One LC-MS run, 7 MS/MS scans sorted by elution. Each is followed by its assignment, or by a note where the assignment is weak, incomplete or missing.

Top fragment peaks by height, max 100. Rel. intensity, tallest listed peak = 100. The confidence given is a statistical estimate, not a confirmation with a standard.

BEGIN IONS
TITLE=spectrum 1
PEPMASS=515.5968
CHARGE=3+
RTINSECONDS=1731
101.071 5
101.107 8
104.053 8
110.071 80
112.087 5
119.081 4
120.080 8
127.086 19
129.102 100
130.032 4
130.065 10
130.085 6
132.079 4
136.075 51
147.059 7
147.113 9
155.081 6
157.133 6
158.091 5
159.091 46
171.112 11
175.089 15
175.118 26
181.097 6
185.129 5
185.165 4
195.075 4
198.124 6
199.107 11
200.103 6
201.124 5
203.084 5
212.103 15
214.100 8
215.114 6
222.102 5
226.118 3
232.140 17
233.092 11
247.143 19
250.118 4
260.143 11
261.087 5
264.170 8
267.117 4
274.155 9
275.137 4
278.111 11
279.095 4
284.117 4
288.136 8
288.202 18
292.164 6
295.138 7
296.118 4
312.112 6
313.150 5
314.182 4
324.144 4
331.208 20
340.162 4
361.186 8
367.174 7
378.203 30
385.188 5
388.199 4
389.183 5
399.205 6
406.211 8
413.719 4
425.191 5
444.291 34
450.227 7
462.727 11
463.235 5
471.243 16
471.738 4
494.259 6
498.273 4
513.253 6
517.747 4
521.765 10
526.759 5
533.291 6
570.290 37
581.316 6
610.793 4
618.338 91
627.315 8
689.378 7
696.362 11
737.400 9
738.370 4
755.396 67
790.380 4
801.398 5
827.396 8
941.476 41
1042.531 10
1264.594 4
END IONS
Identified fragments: y_1 +R = 175.118, y_2 +G = 232.140, y_3 +V = 331.208, y_4 +I = 444.291, y_5 +C(pam) = 618.338, y_6 +H = 755.396, y_6^2+ = 378.203, y_7 +W = 941.476, y_7^2+ = 471.243, y_8 +T = 1042.531, y_8^2+ = 521.765, y_9^2+ +P = 570.290, y_10^2+ +N = 627.315, b_2 +KY = 292.164, b_3 +N = 406.211, b_6 +PTW = 790.380, y_1-17 = 158.091, y_2-17 = 215.114, y_3-17 = 314.182, y_6-17 = 738.370, y_7-17^2+ = 462.727, y_8-17^2+ = 513.253, b_2-18 = 274.155, b_2-17 = 275.137, b_3-18 = 388.199, b_3-17 = 389.183, a_1 = 101.107, a_2 = 264.170, int PT-28 = 171.112, int PT-18 = 181.097, int PT = 199.107, int NP = 212.103, int YN-28 = 250.118, int C(pam)I-28 = 260.143, int YN = 278.111, int HC(pam)-28 = 284.117, int C(pam)I = 288.136, int NPT-18 = 295.138, int HC(pam) = 312.112, int NPT = 313.150, int WH = 324.144, int PTW-18 = 367.174, int PTW = 385.188, int TWH = 425.191, immonium H = 110.071, immonium R-17 = 112.087, immonium Y = 136.075, immonium W = 159.091
ID: KYNPTWHC(pam)IVGR - 90%

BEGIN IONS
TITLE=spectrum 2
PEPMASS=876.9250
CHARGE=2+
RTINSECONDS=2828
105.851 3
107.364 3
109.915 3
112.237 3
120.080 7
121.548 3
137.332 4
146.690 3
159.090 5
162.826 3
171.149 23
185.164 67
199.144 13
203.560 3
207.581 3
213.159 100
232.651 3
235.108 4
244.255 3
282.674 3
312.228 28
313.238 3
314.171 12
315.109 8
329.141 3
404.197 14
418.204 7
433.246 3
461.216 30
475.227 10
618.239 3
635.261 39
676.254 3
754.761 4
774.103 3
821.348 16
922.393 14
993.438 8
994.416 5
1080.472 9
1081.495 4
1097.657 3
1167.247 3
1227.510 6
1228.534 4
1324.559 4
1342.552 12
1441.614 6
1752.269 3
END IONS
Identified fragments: y_3 +PC(cam)K = 404.197, y_4 +G = 461.216, y_5 +C(pam) = 635.261, y_6 +W = 821.348, y_7 +T = 922.393, y_8 +A = 993.438, y_9 +S = 1080.472, y_10 +F = 1227.510, y_11 +D = 1342.552, y_12 +V = 1441.614, b_2 +LV = 213.159, b_3 +V = 312.228, y_5-17 = 618.239, y_11-18 = 1324.559, a_2 = 185.164, int VV-28 = 171.149, int VV = 199.144, int FS = 235.108, int VVD = 314.171, int GPC(cam) = 315.109, immonium F = 120.080, immonium W = 159.090
ID: LVVVDFSATWC(pam)GPC(cam)K - 90%

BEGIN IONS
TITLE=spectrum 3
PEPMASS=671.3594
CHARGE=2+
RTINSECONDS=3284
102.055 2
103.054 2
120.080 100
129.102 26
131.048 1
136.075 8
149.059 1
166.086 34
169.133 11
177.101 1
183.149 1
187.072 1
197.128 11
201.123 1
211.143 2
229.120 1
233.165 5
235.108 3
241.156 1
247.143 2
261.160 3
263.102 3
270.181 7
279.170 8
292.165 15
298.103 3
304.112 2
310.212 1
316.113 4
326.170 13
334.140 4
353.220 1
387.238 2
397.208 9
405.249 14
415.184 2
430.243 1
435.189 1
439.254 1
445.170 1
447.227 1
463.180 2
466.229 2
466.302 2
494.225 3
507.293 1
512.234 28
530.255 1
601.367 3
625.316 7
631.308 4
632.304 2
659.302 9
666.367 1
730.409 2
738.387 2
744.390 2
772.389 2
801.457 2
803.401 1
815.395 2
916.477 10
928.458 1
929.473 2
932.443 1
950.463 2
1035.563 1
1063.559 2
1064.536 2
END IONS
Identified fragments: y_1 +F = 166.086, y_2 +L = 279.170, b_2 +YK = 292.165, b_3 +I = 405.249, b_5 +PV = 601.367, b_6 +E = 730.409, b_7 +A = 801.457, b_8 +D = 916.477, y_2-18 = 261.160, b_3-18 = 387.238, int PV-28 = 169.133, int IP-28 = 183.149, int AD = 187.072, int PV = 197.128, int VE-28 = 201.123, int IP = 211.143, int VE = 229.120, int DF-28 = 235.108, int DF = 263.102, int EAD-18 = 298.103, int IPV = 310.212, int EAD = 316.113, int PVE = 326.170, int ADF = 334.140, int PVEA = 397.208, int VEAD = 415.184, int IPVE = 439.254, int EADF = 463.180, int PVEAD = 512.234, int PVEADF = 659.302, immonium E = 102.055, immonium F = 120.080, immonium Y = 136.075
ID: YKIPVEADFLF - 99%

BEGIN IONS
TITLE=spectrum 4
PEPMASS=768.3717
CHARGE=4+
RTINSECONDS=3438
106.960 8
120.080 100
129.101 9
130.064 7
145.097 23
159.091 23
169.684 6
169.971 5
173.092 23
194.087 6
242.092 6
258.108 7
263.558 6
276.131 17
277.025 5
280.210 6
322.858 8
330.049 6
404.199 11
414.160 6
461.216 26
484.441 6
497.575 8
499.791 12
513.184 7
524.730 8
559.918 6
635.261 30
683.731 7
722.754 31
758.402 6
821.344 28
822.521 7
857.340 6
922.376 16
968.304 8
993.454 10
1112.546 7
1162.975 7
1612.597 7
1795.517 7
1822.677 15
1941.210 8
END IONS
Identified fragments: y_3 +PC(cam)K = 404.199, y_4 +G = 461.216, y_5 +C(pam) = 635.261, y_6 +W = 821.344, y_7 +T = 922.376, b_2 +TA = 173.092, y_1-18 = 129.101, y_3-17^2+ = 194.087, a_2 = 145.097, int QE = 258.108, immonium F = 120.080, immonium W = 159.091
ID: TAFQEALDAAGDKLVVVDFSATWC(pam)GPC(cam)K - 40%; something else - 60%

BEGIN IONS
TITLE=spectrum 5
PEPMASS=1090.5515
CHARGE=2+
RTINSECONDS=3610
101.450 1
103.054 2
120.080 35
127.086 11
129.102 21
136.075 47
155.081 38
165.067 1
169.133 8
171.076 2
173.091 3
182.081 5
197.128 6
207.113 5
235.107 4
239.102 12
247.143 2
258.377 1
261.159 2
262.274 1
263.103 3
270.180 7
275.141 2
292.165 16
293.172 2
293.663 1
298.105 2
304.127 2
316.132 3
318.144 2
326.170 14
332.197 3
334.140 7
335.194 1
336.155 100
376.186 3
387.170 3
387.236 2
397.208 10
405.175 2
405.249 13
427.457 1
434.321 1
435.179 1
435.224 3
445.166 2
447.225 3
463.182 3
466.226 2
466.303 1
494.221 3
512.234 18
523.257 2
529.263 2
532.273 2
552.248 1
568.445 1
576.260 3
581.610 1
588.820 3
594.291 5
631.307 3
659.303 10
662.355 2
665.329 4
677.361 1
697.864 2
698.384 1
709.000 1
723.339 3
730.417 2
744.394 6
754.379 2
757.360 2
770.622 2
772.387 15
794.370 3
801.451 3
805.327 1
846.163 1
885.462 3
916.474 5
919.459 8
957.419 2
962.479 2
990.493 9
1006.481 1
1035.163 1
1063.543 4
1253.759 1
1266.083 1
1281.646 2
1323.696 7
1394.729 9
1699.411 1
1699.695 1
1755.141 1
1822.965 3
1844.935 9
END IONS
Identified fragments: y_1 +Y = 182.081, y_2 +G = 239.102, y_3 +P = 336.155, y_4 +V = 435.224, b_2 +YK = 292.165, b_3 +I = 405.249, b_6 +PVE = 730.417, b_7 +A = 801.451, b_8 +D = 916.474, b_9 +F = 1063.543, b_9^2+ = 532.273, b_10^2+ +L = 588.820, b_11 +F = 1323.696, b_11^2+ = 662.355, b_12 +A = 1394.729, b_12^2+ = 697.864, b_16 = 1844.935, y_3-18 = 318.144, b_2-17 = 275.141, b_3-18 = 387.236, int PG-28 = 127.086, int PG = 155.081, int PV-28 = 169.133, int PV = 197.128, int AY-28 = 207.113, int AY = 235.107, int FL = 261.159, int DF = 263.103, int PVE = 326.170, int LFA = 332.197, int ADF = 334.140, int DFL = 376.186, int PVEA = 397.208, int ADFL = 447.225, int EADF = 463.182, int PVEAD = 512.234, int DFLF = 523.257, int PVEADF = 659.303, immonium F = 120.080, immonium Y = 136.075
ID: YKIPVEADFLFAYSTVPGY - 99%

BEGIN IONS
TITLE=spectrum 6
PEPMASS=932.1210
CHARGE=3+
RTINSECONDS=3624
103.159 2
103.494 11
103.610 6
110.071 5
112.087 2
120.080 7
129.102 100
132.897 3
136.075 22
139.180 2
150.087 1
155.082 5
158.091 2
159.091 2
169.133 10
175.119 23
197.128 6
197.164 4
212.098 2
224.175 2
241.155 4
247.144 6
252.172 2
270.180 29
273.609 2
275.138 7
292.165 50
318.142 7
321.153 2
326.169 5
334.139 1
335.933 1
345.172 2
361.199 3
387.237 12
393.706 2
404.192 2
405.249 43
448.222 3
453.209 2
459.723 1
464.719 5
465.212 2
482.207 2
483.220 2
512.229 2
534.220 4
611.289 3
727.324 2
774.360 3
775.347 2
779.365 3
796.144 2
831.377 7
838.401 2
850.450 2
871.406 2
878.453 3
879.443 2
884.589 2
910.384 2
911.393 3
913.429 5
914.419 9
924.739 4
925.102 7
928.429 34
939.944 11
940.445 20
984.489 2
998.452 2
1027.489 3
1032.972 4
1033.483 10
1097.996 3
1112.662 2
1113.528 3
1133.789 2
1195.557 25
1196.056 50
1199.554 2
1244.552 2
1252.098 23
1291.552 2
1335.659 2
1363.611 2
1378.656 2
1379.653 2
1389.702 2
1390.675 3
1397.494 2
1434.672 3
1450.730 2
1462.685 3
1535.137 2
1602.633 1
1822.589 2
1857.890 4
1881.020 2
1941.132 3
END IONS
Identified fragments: y_1 +R = 175.119, y_2 +W = 361.199, y_4 +YS = 611.289, y_5 +Y = 774.360, y_6 +G = 831.377, y_7 +P = 928.429, y_7^2+ = 464.719, y_8 +V = 1027.489, y_17^2+ = 1032.972, y_20^2+ +PVE = 1195.557, y_21^2+ +I = 1252.098, b_2 +YK = 292.165, b_3 +I = 405.249, y_1-17 = 158.091, b_2-17 = 275.138, b_3-18 = 387.237, int PGY = 318.142, int PVE = 326.169, immonium R-17 = 112.087, immonium F = 120.080, immonium Y = 136.075, immonium W = 159.091, y_20^2+ isotope = 1196.056
ID: YKIPVEADFLFAYSTVPGYYSWR + a sodium ion in place of a proton (+21.982 Da) (site open) - 90%

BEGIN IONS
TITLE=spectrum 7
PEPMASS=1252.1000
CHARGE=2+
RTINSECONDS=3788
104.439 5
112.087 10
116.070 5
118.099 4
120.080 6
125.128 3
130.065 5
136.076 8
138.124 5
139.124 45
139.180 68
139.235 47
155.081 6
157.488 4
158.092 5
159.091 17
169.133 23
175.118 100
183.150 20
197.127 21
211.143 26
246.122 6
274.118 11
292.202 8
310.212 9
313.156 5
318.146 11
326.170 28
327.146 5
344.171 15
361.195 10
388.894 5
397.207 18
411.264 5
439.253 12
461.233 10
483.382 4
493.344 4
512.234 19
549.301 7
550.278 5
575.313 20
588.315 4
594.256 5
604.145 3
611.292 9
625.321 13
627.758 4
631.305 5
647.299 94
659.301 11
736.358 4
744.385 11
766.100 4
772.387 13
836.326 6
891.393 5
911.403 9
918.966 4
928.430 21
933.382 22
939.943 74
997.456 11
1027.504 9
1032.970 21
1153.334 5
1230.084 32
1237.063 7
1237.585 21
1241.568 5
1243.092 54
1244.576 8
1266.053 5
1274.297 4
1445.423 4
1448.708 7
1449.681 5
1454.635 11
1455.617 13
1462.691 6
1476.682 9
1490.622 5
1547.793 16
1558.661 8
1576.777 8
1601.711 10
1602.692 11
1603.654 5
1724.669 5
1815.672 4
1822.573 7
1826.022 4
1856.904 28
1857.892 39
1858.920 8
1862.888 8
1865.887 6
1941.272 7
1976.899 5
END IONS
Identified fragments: y_1 +R = 175.118, y_2 +W = 361.195, y_4 +YS = 611.292, y_7 +PGY = 928.430, y_8 +V = 1027.504, y_12 = 1449.681, y_15 +FLF = 1856.904, y_16^2+ +D(na) = 997.456, y_17^2+ +A = 1032.970, b_2 +IP = 211.143, b_3 +V = 310.212, b_4 +E = 439.253, b_6 +AD(na) = 647.299, b_13 = 1476.682, y_1-17 = 158.092, y_2-17 = 344.171, y_7-17 = 911.403, y_16-17 = 1976.899, b_3-18 = 292.202, a_2 = 183.150, a_13 = 1448.708, precursor-18^2+ = 1243.092, int PGY = 318.146, int PVE = 326.170, int PVEA = 397.207, immonium R-17 = 112.087, immonium F = 120.080, immonium Y = 136.076, immonium W = 159.091
ID: IPVEADFLFAYSTVPGYYSWR with a sodium ion in place of a proton (+21.982 Da) (unlocalised) - 90%

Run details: organism=Homo sapiens. Enzymatic digestion was performed using trypsin. Instrument: LTQ Orbitrap Velos (fragmentation by HCD).